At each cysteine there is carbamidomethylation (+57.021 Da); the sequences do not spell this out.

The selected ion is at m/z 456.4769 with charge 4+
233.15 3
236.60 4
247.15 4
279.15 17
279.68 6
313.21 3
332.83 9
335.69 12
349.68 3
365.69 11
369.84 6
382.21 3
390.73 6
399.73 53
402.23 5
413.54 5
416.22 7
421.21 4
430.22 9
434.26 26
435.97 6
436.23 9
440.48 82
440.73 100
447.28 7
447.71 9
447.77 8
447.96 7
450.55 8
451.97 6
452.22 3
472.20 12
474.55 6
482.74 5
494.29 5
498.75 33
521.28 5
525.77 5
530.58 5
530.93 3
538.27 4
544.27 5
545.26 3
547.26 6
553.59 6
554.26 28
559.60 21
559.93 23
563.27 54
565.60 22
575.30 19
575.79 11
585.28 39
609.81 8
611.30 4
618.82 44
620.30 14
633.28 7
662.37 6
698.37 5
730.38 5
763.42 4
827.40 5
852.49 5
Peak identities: 440.73 [prec-CH4SO++++ iso1], 440.48 [prec-CH4SO++++], 563.27 [y10++], 585.28 [b5], 498.75 [y9++], 554.26 [y10-H2O++], 559.93 [b15+++ iso1], 559.60 [b15+++], 472.20 [b4], 365.69 [y7++], 332.83 [y9+++], 430.22 [y8++], 633.28 [b11++], 451.97 [prec-H2O++++], 474.55 [b12+++], 547.26 [b9++], 402.23 [y4], 827.40 [b7], 482.74 [b8++], 730.38 [y7], 530.58 [b14+++], 698.37 [b6], 413.54 [y11+++], 521.28 [b5-CH4SO], 236.60 [b4++], 421.21 [y8-H2O++], 611.30 [y11-NH3++], 452.22 [prec-NH3++++], 349.68 [b6++]
Call: [Gln->pyro-Glu]-QRGM[Oxidation]IIEHEGDRPASK, almost certain, 99%
Mods: cyclisation to pyroglutamate on the N-terminus and oxidation on M4; Theoretical neutral mass: 1821.8792 Da; Precursor mass error: -0.4 ppm; Bond coverage: 10 of 15; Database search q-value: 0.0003; Observed mass: 1821.878 Da; Order taken from the database: Q1-M4, G10-D11, P13-A14

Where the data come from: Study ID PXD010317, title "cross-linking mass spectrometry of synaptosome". organism=Mus musculus. Experimental condition: run type: fraction series; strain: C57BL/6; material: hippocampus; extract: synaptosome fraction; treatment: DSSO cross-linking; fraction: SCX fraction 18. Proteins were proteolysed with trypsin. Acquisition: CID on LTQ Orbitrap Elite.